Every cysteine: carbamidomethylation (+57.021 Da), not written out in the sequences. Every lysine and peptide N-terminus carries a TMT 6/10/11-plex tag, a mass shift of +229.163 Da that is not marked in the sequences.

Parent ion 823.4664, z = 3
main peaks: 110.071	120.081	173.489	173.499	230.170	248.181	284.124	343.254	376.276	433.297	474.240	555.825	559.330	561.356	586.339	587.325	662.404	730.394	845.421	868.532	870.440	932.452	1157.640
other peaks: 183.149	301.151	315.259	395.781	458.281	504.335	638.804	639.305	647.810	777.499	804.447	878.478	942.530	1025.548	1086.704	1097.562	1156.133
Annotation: immonium F at 120.081 | cleaved tag at 230.170 | a1+ at 315.259 | b1+ at 343.254 | y1+ at 376.276 | y3++ at 395.781 | b3+ at 586.339 | b5+ at 804.447
Call: LQDFASTVESLEEGKK
Probability: 0.90
Modified residues: only the fixed ones
Calculated monoisotopic mass: 2467.3779 Da
Matched intensity: 31%
Backbone bonds with an ion: 5 of 15
Order not fixed by the main ion series: Q2-D3, F4-A5, S6-E13, G14-K15

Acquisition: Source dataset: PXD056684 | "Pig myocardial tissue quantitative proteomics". The sample originates from Sus scrofa domesticus. Sample details: strain: Large White; material: myocardial tissue. The enzyme used for digestion was trypsin. The peptide ions were fragmented by HCD; the mass spectrometer was Orbitrap Fusion.